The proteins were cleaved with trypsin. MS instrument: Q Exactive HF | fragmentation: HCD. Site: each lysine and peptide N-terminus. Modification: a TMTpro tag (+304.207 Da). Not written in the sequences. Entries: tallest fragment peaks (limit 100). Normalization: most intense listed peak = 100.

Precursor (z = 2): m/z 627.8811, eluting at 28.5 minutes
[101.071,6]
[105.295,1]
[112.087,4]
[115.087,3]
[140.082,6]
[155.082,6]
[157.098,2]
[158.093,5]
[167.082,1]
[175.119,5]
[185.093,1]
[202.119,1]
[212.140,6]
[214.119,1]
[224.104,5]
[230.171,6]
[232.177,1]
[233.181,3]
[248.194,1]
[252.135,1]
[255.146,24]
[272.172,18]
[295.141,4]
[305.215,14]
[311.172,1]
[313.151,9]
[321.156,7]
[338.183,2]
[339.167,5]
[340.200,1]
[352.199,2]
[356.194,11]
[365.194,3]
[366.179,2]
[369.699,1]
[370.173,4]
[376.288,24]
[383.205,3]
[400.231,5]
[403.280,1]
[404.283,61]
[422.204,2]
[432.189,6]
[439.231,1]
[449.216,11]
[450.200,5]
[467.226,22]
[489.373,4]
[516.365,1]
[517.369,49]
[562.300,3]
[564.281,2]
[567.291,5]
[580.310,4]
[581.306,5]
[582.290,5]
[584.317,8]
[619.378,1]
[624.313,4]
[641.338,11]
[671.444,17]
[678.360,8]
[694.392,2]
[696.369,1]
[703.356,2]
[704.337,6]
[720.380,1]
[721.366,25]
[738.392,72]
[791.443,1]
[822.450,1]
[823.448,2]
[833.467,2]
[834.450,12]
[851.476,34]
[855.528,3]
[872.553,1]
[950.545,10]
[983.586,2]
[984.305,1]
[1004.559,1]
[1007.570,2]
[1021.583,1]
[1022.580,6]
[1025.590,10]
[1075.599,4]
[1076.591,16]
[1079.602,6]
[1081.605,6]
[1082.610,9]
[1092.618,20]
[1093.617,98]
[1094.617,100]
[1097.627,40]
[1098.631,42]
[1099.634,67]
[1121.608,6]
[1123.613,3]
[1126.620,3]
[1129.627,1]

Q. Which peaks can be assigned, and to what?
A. y1 +R = 175.119 | y2 +P = 272.172 | y3 +Q = 400.231 | y5 +PS = 584.317 | y6 +G = 641.338 | y7 +P = 738.392 | y7²⁺ = 369.699 | y8 +L = 851.476 | b1 +V = 404.283 | b2 +L = 517.369 | b4 +PG = 671.444 | b6 +PS = 855.528 | b7 +Q = 983.586 | y1-NH3 = 158.093 | y2-NH3 = 255.146 | y3-NH3 = 383.205 | y5-NH3 = 567.291 | y6-NH3 = 624.313 | y7-H2O = 720.380 | y7-NH3 = 721.366 | y8-H2O = 833.467 | y8-NH3 = 834.450 | a1 = 376.288 | a2 = 489.373 | int. PGP = 252.135 | int. PSQ-H2O = 295.141 | int. PSQ = 313.151 | int. PGPS = 339.167 | int. GPSQ = 370.173 | int. PGPSQ = 467.226 | int. PGPSQP = 564.281 | Imm-Q = 101.071 | Imm-R-NH3 = 112.087 | intact tag = 305.215

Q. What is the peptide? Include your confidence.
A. VLPGPSQPR [0.99]

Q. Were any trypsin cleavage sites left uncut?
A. Missed sites: 0.

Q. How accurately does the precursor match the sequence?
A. The calculated value is m/z 627.8781, and the resulting error is +4.8 ppm.